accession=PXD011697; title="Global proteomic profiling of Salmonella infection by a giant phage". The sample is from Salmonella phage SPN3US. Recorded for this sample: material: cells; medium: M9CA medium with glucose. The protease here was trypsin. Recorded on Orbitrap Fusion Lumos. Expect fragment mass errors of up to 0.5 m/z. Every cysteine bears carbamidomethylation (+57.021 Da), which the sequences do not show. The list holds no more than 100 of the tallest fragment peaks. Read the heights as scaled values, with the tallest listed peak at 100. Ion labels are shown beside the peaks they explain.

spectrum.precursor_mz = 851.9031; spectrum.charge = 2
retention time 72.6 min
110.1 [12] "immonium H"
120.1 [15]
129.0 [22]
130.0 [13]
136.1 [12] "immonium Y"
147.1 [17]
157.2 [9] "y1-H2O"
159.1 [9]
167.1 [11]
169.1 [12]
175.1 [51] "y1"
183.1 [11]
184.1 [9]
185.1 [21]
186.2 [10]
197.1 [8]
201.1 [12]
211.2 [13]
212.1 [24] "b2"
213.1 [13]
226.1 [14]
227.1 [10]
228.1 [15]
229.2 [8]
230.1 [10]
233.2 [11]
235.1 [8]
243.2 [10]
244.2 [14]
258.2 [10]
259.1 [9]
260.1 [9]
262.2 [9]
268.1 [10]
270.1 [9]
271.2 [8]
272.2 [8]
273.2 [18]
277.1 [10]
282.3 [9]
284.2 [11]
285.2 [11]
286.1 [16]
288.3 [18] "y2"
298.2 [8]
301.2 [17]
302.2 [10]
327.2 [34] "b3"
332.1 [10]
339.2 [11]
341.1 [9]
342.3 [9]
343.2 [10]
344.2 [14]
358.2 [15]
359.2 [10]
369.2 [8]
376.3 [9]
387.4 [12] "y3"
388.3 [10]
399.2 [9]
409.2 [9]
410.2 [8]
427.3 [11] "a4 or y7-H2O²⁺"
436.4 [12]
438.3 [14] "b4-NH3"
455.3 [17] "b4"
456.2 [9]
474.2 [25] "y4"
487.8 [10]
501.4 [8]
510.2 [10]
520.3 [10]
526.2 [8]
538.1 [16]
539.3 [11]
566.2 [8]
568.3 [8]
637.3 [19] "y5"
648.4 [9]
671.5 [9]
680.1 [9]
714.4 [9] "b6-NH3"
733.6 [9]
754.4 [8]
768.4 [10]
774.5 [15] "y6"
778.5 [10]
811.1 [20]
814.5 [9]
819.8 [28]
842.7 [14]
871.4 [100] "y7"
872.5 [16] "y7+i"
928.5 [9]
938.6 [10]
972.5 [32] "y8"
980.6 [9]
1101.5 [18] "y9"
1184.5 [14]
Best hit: PNDQM(+15.99)ETPHYSVLR
Confidence: 0.90
Competing matches: nothing close
Mods: oxidation on M5; Calculated mass: 1701.7781 Da; Explained intensity: 33%; Backbone bonds with an ion: 12 of 13; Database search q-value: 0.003; Measured neutral mass: 1701.792 Da